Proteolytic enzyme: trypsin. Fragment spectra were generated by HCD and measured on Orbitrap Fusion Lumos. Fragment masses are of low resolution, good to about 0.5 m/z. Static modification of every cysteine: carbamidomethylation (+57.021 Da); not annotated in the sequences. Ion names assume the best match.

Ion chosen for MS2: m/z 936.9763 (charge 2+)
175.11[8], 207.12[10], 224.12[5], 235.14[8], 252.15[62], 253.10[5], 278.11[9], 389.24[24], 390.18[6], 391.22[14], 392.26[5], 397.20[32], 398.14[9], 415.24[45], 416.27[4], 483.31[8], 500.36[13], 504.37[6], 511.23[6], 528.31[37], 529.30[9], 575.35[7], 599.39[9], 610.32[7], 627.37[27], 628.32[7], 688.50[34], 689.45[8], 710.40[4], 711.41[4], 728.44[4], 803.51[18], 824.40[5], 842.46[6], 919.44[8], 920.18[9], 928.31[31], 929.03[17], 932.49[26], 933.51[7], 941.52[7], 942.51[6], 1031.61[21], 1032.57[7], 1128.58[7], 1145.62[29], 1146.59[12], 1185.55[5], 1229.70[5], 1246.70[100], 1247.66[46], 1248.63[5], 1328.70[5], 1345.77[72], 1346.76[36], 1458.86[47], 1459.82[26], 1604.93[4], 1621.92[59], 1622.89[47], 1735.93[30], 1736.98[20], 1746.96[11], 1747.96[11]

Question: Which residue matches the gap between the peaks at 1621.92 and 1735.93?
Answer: The residue mass of asparagine (N) is 114.04, which matches the gap of 114.01.

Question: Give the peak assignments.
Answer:
y11	1246.70
y12	1345.77
b2	252.15
y14	1621.92
y14 iso1	1622.89
y13	1458.86
y11 iso1	1247.66
b3	415.24
b4	528.31
y12 iso1	1346.76
y6	688.50
b3-H2O	397.20
parent-H2O²⁺	928.31
y15	1735.93
y10	1145.62
b5	627.37
y8	932.49
y13 iso1	1459.82
y3	389.24
y9	1031.61
y15 iso1	1736.98
y7	803.51
a4	500.36
y10 iso1	1146.59
b4 iso1	529.30
a5	599.39
b2-NH3	235.14
y6 iso1	689.45
y1	175.11
y10-NH3	1128.58
b8	941.52
b5-NH3	610.32
b5 iso1	628.32
y9 iso1	1032.57
y5	575.35
y8 iso1	933.51
y3 iso1	390.18
b7	842.46
y4	504.37
b4-NH3	511.23
b10	1185.55
y11-NH3	1229.70
y12-NH3	1328.70
b7-H2O	824.40
a2	224.12
b6-NH3	711.41
b6	728.44
b6-H2O	710.40
b3 iso1	416.27
y14-NH3	1604.93

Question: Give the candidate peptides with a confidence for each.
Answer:
1) HNYLVTNVEDLADTIR - secure, 99%

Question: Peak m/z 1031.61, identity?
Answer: The peak at m/z 1031.61 comes from y9, that is, the last 9 residues (VEDLADTIR), charge 1+.

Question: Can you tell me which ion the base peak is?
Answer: m/z 1246.70 = y11; the last 11 residues (TNVEDLADTIR), charge 1+.